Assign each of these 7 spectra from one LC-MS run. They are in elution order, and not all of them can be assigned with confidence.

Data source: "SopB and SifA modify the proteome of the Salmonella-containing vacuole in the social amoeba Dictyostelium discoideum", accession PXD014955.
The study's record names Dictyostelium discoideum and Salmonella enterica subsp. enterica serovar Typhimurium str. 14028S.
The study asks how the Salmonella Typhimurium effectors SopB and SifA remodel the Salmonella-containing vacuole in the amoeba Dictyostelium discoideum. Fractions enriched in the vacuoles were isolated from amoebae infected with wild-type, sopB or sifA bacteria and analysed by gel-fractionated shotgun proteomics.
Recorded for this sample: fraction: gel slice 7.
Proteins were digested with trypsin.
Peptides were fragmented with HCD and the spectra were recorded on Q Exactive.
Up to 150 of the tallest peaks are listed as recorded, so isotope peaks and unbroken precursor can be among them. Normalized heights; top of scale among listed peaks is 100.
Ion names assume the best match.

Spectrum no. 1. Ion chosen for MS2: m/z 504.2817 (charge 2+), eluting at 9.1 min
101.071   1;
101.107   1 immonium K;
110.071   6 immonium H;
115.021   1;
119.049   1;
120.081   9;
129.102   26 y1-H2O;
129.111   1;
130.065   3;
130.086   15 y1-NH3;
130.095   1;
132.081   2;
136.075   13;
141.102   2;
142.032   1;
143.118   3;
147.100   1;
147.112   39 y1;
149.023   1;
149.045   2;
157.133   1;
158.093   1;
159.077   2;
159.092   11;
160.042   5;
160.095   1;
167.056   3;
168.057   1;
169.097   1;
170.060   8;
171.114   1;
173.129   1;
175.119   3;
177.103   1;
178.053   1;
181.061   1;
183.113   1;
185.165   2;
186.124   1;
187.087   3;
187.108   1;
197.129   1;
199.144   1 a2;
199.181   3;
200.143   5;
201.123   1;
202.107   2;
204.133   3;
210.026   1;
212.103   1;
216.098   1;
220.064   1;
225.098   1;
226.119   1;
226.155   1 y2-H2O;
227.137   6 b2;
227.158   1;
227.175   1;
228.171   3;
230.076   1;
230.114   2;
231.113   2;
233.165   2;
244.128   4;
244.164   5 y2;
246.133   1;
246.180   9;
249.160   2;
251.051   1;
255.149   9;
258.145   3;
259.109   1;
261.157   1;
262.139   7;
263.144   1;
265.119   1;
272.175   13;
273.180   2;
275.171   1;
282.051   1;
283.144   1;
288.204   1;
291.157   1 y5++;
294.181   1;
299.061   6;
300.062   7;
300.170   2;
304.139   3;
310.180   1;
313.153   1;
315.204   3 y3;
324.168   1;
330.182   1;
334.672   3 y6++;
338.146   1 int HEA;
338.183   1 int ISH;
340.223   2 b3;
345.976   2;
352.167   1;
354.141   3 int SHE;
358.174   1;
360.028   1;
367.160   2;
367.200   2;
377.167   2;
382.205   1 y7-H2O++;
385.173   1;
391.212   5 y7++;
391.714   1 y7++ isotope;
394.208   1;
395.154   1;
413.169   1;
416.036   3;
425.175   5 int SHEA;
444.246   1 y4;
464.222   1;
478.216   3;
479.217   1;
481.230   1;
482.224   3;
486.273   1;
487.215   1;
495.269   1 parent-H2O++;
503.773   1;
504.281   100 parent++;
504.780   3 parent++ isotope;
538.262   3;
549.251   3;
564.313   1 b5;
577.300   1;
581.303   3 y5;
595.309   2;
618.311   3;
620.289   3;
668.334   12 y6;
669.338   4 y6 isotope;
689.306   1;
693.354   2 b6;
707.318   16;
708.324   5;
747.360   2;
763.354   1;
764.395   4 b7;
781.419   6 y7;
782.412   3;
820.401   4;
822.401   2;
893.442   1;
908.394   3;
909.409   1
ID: (+27.99)-VVISHEAPK (85%); else something unlisted (15%)
Precursor error: +4.1 ppm
Bond coverage: 7 of 8
Organism: Dictyostelium discoideum
Residues whose order the peaks leave open: V1-V2

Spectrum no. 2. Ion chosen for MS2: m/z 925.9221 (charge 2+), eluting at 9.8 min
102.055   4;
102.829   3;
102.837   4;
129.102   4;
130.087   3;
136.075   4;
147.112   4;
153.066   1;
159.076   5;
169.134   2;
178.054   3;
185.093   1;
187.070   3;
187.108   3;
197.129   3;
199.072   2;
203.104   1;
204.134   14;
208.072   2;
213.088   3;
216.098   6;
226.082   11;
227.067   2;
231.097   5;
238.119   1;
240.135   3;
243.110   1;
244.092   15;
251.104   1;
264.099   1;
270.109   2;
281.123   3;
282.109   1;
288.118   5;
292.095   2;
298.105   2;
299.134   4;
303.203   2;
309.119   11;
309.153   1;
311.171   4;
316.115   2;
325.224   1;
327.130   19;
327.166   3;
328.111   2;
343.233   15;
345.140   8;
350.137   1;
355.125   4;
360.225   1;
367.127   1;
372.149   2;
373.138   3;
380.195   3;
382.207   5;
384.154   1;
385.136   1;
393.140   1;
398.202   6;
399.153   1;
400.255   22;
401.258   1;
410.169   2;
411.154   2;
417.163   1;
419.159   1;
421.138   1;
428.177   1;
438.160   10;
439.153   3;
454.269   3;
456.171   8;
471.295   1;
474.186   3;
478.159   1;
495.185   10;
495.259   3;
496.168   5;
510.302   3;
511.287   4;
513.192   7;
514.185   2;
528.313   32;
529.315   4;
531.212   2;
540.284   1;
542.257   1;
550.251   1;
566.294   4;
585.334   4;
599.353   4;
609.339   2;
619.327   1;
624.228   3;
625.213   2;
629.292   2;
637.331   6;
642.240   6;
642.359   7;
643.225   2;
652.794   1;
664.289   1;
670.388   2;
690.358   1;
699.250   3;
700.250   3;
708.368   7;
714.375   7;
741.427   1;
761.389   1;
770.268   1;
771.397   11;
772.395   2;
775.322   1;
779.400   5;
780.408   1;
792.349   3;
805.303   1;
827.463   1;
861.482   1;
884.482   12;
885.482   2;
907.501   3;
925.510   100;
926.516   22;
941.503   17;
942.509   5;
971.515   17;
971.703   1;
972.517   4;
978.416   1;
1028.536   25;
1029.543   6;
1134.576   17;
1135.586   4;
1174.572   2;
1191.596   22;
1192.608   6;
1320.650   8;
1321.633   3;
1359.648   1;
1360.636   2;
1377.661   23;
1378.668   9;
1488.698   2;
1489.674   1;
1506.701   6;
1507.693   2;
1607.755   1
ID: not identified

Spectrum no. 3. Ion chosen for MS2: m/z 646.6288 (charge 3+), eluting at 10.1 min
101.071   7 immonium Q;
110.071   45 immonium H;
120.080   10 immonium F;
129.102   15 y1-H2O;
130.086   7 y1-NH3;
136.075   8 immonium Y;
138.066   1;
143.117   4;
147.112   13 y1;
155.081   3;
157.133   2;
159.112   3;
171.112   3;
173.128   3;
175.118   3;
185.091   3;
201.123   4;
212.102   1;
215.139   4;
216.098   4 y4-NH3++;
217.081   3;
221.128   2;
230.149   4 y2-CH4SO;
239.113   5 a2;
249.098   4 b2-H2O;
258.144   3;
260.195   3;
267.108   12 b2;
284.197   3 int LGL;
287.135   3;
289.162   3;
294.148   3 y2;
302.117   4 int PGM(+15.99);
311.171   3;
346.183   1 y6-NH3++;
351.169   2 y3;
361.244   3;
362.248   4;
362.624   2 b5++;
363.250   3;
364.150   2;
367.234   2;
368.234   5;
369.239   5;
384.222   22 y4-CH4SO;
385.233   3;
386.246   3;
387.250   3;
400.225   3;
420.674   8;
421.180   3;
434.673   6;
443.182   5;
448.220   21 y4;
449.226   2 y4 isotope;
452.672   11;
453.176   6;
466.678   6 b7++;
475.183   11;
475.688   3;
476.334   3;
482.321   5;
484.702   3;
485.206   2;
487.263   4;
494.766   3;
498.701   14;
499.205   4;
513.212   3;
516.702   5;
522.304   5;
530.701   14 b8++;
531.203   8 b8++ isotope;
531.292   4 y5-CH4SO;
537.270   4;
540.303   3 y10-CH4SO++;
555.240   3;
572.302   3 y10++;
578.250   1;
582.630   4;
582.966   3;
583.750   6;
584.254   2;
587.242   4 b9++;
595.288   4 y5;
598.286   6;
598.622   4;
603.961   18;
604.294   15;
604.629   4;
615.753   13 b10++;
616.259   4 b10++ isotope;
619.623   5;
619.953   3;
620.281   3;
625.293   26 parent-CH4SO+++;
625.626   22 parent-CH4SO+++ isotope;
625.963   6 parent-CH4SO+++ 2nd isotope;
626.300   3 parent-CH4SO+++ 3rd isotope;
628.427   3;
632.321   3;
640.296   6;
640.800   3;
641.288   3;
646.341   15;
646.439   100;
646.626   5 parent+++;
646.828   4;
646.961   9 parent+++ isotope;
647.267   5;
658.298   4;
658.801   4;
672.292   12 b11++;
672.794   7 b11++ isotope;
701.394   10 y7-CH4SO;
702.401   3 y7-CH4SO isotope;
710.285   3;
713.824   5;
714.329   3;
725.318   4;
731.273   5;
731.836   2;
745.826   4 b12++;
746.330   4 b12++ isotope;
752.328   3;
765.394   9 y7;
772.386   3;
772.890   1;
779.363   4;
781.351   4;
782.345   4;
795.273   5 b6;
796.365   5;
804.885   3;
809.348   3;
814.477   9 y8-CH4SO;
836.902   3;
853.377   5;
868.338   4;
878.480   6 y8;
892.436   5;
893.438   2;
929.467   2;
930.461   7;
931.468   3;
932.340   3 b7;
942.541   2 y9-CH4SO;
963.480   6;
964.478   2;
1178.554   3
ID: HEMYM(+31.99)AHQLGLFPGM(+15.99)K (45%); else HEM(+31.99)YMAHQLGLFPGM(+15.99)K (40%)
The doubt is over which residue is modified.
Organism: Dictyostelium discoideum

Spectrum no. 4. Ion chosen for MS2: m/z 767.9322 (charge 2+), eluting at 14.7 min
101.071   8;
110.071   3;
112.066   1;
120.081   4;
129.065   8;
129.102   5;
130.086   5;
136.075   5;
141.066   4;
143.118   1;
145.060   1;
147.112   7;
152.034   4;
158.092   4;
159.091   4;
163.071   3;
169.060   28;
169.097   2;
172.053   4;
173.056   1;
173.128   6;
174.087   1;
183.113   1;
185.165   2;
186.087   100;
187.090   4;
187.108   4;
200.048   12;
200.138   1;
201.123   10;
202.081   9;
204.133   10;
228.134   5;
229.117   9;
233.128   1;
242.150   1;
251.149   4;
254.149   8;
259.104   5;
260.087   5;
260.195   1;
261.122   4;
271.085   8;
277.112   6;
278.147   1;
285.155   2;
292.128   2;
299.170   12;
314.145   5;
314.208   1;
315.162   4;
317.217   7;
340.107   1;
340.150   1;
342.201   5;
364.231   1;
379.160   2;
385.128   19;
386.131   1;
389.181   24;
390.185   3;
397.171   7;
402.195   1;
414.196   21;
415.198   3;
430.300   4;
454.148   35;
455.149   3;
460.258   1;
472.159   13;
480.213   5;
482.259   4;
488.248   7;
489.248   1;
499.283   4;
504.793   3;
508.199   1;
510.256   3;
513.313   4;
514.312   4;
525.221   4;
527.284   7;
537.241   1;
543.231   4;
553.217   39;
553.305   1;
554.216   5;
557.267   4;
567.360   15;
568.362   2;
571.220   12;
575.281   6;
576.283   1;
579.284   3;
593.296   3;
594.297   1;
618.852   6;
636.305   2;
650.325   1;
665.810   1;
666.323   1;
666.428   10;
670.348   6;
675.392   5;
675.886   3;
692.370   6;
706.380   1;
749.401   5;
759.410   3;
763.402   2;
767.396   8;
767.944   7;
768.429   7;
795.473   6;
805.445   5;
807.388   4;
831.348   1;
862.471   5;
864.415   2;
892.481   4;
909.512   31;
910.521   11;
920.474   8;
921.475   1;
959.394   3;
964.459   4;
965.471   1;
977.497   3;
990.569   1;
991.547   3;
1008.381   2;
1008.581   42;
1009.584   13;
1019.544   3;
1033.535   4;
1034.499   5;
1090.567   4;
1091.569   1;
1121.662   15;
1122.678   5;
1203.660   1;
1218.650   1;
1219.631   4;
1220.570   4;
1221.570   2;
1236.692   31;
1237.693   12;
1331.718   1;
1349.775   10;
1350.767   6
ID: not identified

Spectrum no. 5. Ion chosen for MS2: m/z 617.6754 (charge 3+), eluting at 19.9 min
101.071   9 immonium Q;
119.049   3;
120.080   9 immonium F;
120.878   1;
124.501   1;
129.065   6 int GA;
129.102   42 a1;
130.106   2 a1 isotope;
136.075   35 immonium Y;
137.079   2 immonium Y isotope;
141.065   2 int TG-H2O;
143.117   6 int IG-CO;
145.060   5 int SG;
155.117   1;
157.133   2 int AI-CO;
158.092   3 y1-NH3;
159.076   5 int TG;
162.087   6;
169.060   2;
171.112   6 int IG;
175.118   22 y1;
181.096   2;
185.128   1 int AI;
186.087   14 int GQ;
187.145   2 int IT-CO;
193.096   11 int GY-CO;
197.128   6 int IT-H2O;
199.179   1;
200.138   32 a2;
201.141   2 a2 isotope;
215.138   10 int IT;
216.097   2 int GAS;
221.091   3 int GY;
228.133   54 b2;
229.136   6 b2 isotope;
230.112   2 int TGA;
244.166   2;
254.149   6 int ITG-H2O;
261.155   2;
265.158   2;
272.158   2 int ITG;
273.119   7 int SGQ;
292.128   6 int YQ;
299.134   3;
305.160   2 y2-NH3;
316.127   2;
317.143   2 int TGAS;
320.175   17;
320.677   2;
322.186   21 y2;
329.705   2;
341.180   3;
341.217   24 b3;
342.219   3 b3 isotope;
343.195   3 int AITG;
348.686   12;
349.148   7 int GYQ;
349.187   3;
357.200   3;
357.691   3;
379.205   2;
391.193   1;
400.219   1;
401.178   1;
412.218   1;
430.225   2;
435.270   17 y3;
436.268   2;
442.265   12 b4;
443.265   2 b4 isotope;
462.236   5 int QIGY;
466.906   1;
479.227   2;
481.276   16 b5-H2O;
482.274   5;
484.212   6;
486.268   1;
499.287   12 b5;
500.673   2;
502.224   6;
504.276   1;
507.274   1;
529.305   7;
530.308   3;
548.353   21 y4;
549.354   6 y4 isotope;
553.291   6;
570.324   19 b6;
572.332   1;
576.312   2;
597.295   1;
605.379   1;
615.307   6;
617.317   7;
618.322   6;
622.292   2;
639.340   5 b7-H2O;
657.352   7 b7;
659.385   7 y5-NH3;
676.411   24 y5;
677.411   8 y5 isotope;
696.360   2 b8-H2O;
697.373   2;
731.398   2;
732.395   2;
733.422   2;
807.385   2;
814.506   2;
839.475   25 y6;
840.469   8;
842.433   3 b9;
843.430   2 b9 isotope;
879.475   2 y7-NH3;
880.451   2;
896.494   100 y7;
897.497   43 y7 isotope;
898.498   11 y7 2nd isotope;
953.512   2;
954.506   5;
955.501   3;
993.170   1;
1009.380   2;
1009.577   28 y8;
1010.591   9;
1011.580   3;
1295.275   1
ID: (+57.02)-VAITGASGQIGYQLLFR (75%); else something unlisted (25%)

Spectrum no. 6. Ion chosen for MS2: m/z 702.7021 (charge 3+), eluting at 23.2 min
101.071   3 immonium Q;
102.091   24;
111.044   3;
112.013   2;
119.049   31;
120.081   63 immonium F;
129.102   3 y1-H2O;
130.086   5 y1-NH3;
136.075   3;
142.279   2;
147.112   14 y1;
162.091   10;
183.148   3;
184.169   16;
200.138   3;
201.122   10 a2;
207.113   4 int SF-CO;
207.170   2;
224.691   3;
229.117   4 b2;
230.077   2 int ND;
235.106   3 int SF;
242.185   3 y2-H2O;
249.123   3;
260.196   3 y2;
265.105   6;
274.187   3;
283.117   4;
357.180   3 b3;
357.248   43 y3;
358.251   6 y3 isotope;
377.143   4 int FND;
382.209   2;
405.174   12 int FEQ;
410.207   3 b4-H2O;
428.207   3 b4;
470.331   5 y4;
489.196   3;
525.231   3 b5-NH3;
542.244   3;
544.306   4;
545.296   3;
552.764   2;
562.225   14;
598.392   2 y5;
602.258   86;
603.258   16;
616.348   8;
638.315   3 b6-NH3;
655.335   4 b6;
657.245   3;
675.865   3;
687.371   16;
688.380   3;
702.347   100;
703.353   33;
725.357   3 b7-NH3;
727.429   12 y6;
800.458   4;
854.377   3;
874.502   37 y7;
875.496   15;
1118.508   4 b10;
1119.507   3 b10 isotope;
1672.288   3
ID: LDQANLSFNDIFEQIPIK at M+1 (99%)
Bond coverage: 12 of 17
Organism: Dictyostelium discoideum
Residues whose order the peaks leave open: L1-D2, N5-L6, S7-D10

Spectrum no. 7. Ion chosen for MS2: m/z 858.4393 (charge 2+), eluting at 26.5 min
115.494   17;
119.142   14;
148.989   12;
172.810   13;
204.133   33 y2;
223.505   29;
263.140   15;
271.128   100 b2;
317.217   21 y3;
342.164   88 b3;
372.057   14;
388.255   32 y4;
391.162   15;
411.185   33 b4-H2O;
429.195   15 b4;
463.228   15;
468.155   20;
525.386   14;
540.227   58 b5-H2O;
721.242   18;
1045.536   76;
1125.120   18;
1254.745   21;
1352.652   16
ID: (+27.99)-ELASEISDDLNLALGK (40%); else something unlisted (60%)